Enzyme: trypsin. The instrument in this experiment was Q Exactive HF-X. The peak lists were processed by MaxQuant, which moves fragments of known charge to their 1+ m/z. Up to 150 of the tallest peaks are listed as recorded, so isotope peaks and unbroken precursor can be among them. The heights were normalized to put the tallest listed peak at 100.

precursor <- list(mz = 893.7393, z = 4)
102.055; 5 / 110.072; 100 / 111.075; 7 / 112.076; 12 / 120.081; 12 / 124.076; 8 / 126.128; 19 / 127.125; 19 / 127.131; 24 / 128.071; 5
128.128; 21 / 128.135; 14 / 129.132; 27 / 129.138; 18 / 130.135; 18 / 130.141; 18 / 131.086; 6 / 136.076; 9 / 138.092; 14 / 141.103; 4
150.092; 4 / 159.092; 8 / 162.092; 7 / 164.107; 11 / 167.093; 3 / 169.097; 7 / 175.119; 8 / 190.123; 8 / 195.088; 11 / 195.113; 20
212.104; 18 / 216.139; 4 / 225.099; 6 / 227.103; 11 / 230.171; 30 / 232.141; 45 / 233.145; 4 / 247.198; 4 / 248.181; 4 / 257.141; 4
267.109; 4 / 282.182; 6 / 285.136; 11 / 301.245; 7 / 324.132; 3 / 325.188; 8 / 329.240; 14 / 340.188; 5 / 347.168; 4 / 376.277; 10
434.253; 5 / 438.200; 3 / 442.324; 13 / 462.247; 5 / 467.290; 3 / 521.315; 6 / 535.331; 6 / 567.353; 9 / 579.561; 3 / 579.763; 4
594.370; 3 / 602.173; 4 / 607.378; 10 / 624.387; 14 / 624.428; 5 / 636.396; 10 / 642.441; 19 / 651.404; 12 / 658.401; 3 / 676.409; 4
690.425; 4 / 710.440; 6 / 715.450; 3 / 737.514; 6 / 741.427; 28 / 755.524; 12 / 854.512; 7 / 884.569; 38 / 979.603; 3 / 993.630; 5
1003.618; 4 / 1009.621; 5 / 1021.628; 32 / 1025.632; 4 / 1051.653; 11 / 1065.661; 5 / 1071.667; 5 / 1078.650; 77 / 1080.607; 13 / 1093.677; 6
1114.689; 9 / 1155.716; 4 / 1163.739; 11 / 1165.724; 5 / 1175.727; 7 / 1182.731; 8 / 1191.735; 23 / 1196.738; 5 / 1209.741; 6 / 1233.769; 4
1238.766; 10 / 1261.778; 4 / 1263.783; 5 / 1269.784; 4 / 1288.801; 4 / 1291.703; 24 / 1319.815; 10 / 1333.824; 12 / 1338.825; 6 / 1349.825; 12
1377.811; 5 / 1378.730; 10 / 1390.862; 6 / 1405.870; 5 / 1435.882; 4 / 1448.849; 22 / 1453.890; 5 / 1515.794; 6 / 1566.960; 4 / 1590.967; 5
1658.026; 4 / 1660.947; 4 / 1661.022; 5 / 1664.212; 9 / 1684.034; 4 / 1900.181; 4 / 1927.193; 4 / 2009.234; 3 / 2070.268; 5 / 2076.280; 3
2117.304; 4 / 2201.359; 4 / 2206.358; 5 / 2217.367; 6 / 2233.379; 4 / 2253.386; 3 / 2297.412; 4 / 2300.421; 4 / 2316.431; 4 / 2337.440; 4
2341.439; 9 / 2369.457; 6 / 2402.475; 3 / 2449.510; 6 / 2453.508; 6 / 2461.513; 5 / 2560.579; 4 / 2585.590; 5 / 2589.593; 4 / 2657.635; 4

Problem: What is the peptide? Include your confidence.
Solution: [TMT6plex]-VLLSLEHGLWAPNLHFHSPNPEIPALLDGR
Conf.: high

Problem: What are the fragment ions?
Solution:
175.119,y1
232.141,y2
347.168,y3
741.427,y7
854.512,y8
1080.607,y10
1291.703,y12
1378.730,y13
1515.794,y14
329.240,b1
442.324,b2
642.441,b4
755.524,b5
884.569,b6
1021.628,b7
1078.650,b8
1191.735,b9
1377.811,b10
1448.849,b11
624.428,b4-H2O
737.514,b5-H2O
1003.618,b7-H2O
301.245,a1
993.630,a7
1163.739,a9
1349.825,a10
141.103,internal AP-CO
167.093,internal HG-CO
169.097,internal AP
195.088,internal HG
212.104,internal PN
225.099,internal HS
227.103,internal PE
257.141,internal HF-CO
267.109,internal EH
282.182,internal IPA
285.136,internal HF
324.132,internal EHG
325.188,internal PNL
340.188,internal PEI
438.200,internal PNPE
462.247,internal PNLH
102.055,imm. E
110.072,imm. H
120.081,imm. F
159.092,imm. W
230.171,cleaved tag
126.128,tag reporter
127.125,tag reporter
127.131,tag reporter
128.128,tag reporter
128.135,tag reporter
129.132,tag reporter
129.138,tag reporter
130.135,tag reporter
130.141,tag reporter
111.075,imm. H M+1
233.145,y2 M+1

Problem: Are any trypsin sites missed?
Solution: No.

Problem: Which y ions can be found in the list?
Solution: y1, y2, y3, y7, y8, y10, y12, y13 and y14.